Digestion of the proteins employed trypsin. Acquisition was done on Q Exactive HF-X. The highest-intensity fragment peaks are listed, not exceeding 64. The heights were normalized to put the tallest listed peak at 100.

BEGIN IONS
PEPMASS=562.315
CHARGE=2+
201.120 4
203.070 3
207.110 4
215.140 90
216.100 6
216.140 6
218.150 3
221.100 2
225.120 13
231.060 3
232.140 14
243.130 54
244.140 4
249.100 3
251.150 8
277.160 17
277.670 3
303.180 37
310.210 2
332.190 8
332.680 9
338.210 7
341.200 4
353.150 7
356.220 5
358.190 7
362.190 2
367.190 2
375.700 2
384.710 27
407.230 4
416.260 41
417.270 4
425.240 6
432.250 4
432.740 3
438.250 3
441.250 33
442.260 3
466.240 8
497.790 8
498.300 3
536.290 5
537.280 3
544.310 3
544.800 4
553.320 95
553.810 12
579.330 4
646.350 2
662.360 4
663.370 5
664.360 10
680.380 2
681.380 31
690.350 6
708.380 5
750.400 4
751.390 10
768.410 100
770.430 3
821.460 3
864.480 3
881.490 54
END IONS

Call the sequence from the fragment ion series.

A precursor at m/z 562.315 with charge 2+ means a neutral mass of 1122.615 Da.

y-ion series, C-terminus onward, starting at 19.018 (water plus a proton):
y2 232.140: +213.122 = a gap (could be G + R, or N + V, in either order)
y3 303.180: +71.040 = A
y4 416.260: +113.080 = L/I
y5 553.320: +137.060 = H
y6 681.380: +128.060 = Q
y7 768.410: +87.030 = S
y8 881.490: +113.080 = L/I
From the last y ion to the intact peptide (MH+): 242.13 = a gap (could be E + L/I, or K + N, in either order)

Reading the b ions from the N-terminus, with a proton (1.007) as the start:
b2 243.130: +242.123 = a gap (could be E + L/I, or K + N, in either order)
b3 356.220: +113.090 = L/I
b ion 708.380: +352.160 = a gap of unknown composition
b ion 821.460: +113.080 = L/I
The last b ion falls 284.15 short of MH+ minus water, which corresponds to a gap (could be Q + R, in either order)

These steps get as far as <242.123>LSQHLA<213.122>, leaving the gaps open. L is written for L/I.

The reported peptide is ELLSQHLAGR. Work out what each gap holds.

- EL: calculated 242.127, observed 242.123
- GR: calculated 213.123, observed 213.122
The peptide's calculated mass is 1122.615 Da.

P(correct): 99%
Annotated peaks:
| m/z | ion |
|---|---|
| 768.410 | y7 |
| 553.320 | y5 |
| 215.140 | a2 |
| 243.130 | b2 |
| 881.490 | y8 |
| 416.260 | y4 |
| 303.180 | y3 |
| 441.250 | y8++ |
| 681.380 | y6 |
| 384.710 | y7++ |
| 277.160 | y5++ |
| 232.140 | y2 |
| 225.120 | b2-H2O |
| 553.810 | prec-NH3++ |
| 751.390 | y7-NH3 |
| 664.360 | y6-NH3 |
| 332.680 | y6-NH3++ |
| 497.790 | y9++ |
| 251.150 | internal-HL |
| 466.240 | internal-LSQH |
| 338.210 | b3-H2O |
| 425.240 | b4-H2O |
| 690.350 | b6-H2O |
| 536.290 | y5-NH3 |
| 356.220 | b3 |
| 708.380 | b6 |
| 750.400 | y7-H2O |
| 432.250 | y8-H2O++ |
| 864.480 | y8-NH3 |
| 821.460 | b7 |
| 432.740 | y8-NH3++ |
| 375.700 | y7-H2O++ |